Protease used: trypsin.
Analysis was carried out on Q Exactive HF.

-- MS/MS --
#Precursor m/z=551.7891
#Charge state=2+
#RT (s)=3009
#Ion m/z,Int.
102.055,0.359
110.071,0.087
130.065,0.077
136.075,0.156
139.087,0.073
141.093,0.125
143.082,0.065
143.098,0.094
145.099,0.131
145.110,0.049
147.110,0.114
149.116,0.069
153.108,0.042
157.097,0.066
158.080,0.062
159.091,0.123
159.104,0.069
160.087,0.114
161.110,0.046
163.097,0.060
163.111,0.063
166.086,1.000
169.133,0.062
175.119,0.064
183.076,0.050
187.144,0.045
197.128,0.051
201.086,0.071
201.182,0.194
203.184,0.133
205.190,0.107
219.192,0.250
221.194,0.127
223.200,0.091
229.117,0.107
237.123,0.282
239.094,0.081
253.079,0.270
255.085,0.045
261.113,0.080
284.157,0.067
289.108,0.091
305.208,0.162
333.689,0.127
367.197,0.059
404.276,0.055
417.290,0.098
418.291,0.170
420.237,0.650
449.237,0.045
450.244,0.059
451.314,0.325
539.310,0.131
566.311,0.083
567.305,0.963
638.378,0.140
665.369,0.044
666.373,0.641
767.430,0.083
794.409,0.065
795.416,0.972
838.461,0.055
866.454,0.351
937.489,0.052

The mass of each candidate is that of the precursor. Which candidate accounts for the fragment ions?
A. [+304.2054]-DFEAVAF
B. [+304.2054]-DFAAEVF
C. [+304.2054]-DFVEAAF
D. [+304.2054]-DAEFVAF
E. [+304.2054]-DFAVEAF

The answer is C, [+304.2054]-DFVEAAF. The b and y ion matches total 6 for A, 4 for B, 8 for C, 5 for D and 6 for E.

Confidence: 98%
Peak labels:
mz,ion
166.086,y1
237.123,y2
420.237,b1
567.305,b2
666.373,b3
795.416,b4
866.454,b5
937.489,b6
539.310,a2
638.378,a3
838.461,a5
143.082,internal-AA
183.076,internal-EA-H2O
201.086,internal-EA
229.117,internal-VE
102.055,E immonium